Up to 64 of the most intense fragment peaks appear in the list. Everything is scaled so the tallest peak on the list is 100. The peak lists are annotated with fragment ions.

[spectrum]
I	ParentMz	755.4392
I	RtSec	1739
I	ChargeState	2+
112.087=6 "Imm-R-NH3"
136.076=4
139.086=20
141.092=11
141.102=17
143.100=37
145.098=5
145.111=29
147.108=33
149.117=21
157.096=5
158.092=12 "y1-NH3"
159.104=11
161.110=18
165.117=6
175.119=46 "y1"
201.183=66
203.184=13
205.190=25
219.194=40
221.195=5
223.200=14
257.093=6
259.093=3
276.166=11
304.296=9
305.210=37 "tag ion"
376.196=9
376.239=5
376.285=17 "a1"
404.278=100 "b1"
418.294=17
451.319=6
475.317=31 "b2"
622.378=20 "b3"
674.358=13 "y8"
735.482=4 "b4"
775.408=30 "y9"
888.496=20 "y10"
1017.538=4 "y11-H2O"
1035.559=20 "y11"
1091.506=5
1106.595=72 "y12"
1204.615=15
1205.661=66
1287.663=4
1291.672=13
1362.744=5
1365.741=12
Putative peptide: [iTRAQ8plex]-VAFITGGGTGLGR
Confidence in the match: very strong
Other contenders: none in contention
Modified residues: an iTRAQ 8-plex tag on the N-terminus | Formula: C60[13C]7H112N19[15N]O19 | Monoisotopic mass: 1508.8618 Da | Error: +1.4 ppm | Matched intensity: 43% | Bond coverage: 6 of 12 | Precursor neutral mass: 1508.864 Da | Order taken from the database: G6-G12

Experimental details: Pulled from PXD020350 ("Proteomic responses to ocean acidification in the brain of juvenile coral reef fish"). Origin (species): Acanthochromis polyacanthus. Recorded for this sample: material: whole brain; time: juvenile, 5 weeks old; extract: protein, tryptic peptides, SCX fractionated; mixed channels: control and elevated CO2 (short-term, long-term, inter-generational) for sensitive and tolerant parental phenotypes. Cleavage enzyme: trypsin. Instrument | Q Exactive HF.